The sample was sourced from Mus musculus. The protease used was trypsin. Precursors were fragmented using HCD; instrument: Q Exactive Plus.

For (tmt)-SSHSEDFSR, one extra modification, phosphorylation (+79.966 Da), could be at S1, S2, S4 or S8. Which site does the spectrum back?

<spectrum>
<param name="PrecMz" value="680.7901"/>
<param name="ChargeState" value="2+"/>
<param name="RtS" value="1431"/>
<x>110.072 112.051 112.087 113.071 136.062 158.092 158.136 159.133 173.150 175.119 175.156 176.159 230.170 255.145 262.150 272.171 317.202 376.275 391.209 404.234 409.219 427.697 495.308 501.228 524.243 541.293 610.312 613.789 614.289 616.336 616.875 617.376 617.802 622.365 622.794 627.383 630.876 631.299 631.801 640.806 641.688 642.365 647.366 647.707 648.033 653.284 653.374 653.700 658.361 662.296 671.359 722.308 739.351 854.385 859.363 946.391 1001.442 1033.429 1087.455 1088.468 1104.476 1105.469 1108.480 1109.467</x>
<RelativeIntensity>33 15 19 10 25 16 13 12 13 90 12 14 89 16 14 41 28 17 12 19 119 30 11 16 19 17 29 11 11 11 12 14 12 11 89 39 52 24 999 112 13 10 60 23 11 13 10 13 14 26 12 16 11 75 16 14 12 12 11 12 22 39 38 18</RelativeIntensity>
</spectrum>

The site is S4: (tmt)-SSHS(ph)EDFSR. The assignment to S4 agrees with b2+ at 404.234 and b3+ at 541.293, while the assignment to S2 does not. There is a fit between b1+ at 317.202, b2+ at 404.234 and b3+ at 541.293 and S4, and none between b1+ at 317.202, b2+ at 404.234 and b3+ at 541.293 and S1. S4 accounts for y2+ at 262.150, y3+ at 409.219 and y4+ at 524.243, which S8 cannot do.

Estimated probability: 0.99
Ions assigned: y1+ = 175.119 | y2+ = 262.150 | y3+ = 409.219 | y4+ = 524.243 | y5+ = 653.284 | b1+ = 317.202 | b2+ = 404.234 | b3+ = 541.293 | y1-NH3+ = 158.092 | y3-H2O+ = 391.209 | y6-H3PO4+ = 722.308 | y7-H3PO4+ = 859.363 | y8-H3PO4+ = 946.391 | b4-H3PO4+ = 610.312 | b5-H3PO4+ = 739.351 | b6-H3PO4+ = 854.385 | b6-H3PO4++ = 427.697 | b7-H3PO4+ = 1001.442 | b7-H3PO4++ = 501.228 | p-H3PO4++ = 631.801 | H immonium = 110.072 | R-NH3 immonium = 112.087 | whole tag = 230.170